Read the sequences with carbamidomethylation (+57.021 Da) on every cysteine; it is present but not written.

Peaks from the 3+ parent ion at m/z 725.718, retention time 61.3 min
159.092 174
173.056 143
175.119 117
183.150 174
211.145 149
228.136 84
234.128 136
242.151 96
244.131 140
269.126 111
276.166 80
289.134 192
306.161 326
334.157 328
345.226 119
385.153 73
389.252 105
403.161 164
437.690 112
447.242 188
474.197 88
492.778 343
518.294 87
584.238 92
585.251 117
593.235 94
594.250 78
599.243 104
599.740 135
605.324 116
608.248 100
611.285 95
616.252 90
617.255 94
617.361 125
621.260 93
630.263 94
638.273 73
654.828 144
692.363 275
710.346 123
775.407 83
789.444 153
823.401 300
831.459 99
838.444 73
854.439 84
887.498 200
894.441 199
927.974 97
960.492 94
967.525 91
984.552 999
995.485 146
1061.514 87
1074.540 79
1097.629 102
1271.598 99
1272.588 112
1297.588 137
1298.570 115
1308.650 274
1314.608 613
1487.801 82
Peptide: WFLLQSTSDIPGNVENVKK (probable)
Modifications: none
Elemental formula: C99H155N25O30
Share of listed intensity explained: 35%
Bond coverage: 7 of 18
Precursor neutral mass: 2174.132 Da
Order not shown by the fragments: W1-F2, L4-S6, T7-D9, G12-V14, E15-K19
Peak identities:
159.092 174 Imm-W
173.056 143 unknown
175.119 117 unknown
183.150 174 unknown
211.145 149 unknown
228.136 84 unknown
234.128 136 unknown
242.151 96 unknown
244.131 140 unknown
269.126 111 int. PGN
276.166 80 unknown
289.134 192 unknown
306.161 326 a2
334.157 328 b2
345.226 119 unknown
385.153 73 unknown
389.252 105 unknown
403.161 164 unknown
437.690 112 unknown
447.242 188 b3
474.197 88 unknown
492.778 343 y9++
518.294 87 unknown
584.238 92 unknown
585.251 117 unknown
593.235 94 unknown
594.250 78 unknown
599.243 104 unknown
599.740 135 unknown
605.324 116 unknown
608.248 100 unknown
611.285 95 unknown
616.252 90 unknown
617.255 94 unknown
617.361 125 y5
621.260 93 unknown
630.263 94 unknown
638.273 73 unknown
654.828 144 unknown
692.363 275 y13-NH3++
710.346 123 unknown
775.407 83 b6
789.444 153 unknown
823.401 300 unknown
831.459 99 unknown
838.444 73 unknown
854.439 84 unknown
887.498 200 y8
894.441 199 unknown
927.974 97 unknown
960.492 94 unknown
967.525 91 y9-NH3
984.552 999 y9
995.485 146 unknown
1061.514 87 b9-NH3
1074.540 79 unknown
1097.629 102 y10
1271.598 99 unknown
1272.588 112 unknown
1297.588 137 unknown
1298.570 115 unknown
1308.650 274 unknown
1314.608 613 unknown
1487.801 82 unknown

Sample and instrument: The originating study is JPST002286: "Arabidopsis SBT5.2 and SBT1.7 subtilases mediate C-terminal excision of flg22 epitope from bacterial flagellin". Experimental condition: organism: Arabidopsis thaliana; strain: Columbia; material: submerged culture medium; genotype: wild type; medium: B5 liquid medium with 1% sucrose; extract: Lys-C/trypsin digest. Protease used: trypsin. Precursors were fragmented using HCD; instrument: Q Exactive.